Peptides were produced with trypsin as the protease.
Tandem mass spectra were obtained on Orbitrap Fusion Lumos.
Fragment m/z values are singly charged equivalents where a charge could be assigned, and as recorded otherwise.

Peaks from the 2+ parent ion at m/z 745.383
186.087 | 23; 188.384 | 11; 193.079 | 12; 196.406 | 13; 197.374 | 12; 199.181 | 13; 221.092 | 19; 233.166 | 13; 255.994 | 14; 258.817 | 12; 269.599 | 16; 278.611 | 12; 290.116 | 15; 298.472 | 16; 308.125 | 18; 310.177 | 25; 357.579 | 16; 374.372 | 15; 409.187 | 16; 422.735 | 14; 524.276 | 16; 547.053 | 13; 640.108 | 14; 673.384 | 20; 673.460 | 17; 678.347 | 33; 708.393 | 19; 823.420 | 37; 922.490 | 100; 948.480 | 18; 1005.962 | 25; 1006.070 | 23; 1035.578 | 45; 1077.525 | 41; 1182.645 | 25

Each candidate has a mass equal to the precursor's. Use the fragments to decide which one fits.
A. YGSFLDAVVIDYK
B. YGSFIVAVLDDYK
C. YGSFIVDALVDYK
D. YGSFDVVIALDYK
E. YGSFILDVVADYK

Answer C: YGSFIVDALVDYK.

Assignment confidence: 0.99
Fragment annotation: {"b2": 221.09, "b3-H2O": 290.12, "b3": 308.13, "y2": 310.18, "y4": 524.28, "y6": 708.39, "y7": 823.42, "y8": 922.49, "b9-H2O": 948.48, "y9": 1035.58, "y10": 1182.65}